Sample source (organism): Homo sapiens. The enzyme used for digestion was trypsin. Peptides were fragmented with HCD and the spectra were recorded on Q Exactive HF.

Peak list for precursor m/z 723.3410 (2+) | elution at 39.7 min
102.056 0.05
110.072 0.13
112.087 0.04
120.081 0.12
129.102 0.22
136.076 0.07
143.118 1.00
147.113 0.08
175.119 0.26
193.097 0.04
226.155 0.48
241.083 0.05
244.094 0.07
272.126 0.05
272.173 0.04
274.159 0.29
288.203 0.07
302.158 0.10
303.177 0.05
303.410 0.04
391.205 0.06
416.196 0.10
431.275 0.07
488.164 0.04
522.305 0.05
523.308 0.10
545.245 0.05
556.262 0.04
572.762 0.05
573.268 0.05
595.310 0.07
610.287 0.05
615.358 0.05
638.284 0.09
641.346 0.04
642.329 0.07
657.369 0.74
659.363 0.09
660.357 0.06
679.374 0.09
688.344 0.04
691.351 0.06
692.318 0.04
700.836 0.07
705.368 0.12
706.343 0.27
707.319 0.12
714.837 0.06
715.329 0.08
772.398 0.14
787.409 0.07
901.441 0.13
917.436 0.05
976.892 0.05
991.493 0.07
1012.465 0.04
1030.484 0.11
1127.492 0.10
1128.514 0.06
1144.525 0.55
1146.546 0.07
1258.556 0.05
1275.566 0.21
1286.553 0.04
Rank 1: [Carbamidomethyl]-IMNEEDPEKQR [75%]
Assigned peaks: Imm-E = 102.056; Imm-R-17 = 112.087; a1 = 143.118; y1 = 175.119; internal NE = 244.094; a2 = 274.159; b2 = 302.158; y2 = 303.177; b3 = 416.196; y3 = 431.275; internal NEED = 488.164; b4 = 545.245; y9^2 = 572.762; y9^2 M+1 = 573.268; y10^2 = 638.284; y5 = 657.369; precursor-17^2 = 714.837; y6 = 772.398; y7 = 901.441; y8-18 = 1012.465; y8 = 1030.484; y9-17 = 1127.492; y9 = 1144.525; y10-17 = 1258.556; y10 = 1275.566